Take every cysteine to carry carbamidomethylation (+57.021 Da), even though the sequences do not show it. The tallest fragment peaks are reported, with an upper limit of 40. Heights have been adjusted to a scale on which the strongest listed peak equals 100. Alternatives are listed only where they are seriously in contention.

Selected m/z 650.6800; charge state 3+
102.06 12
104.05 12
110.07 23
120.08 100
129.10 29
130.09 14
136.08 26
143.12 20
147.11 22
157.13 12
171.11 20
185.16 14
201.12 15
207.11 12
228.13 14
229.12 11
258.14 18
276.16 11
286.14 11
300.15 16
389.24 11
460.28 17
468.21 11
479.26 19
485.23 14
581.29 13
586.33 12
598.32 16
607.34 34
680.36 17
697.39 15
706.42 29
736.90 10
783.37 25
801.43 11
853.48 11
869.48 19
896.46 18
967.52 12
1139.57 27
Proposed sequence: LN[Deamidated]AGEIVIGDGGFVFALEK
ID confidence: 0.65
Other possibilities: LNAGEIVIGDGGFVFALEK selected as M+1 0.30
The 1 Da shift has two readings: isotope or deamidation.
Fragment annotation, assuming the first: 147.11 [y1], 276.16 [y2], 389.24 [y3], 460.28 [y4], 607.34 [y5], 706.42 [y6], 853.48 [y7], 967.52 [y9], 1139.57 [y11], 229.12 [b2], 300.15 [b3], 129.10 [y1-H2O], 130.09 [y1-NH3], 258.14 [y2-H2O], 468.21 [b5-H2O], 581.29 [b6-H2O], 680.36 [b7-H2O], 201.12 [a2], 143.12 [internal IG-CO], 171.11 [internal IG], 286.14 [internal IGD], 102.06 [imm. E], 120.08 [imm. F]

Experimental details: The sample comes from Homo sapiens. The study asks how cell context and receptor type shape phosphorylation dynamics of the MEK/ERK module after hepatocyte growth factor or interleukin-6 stimulation. Primary hepatocytes are compared with the HaCaT cell line, combining quantitative mass spectrometry of ERK phospho-forms with dynamic modelling. The approach is also applied to human hepatocellular carcinoma samples. Digest: trypsin. Fragmentation was done with HCD.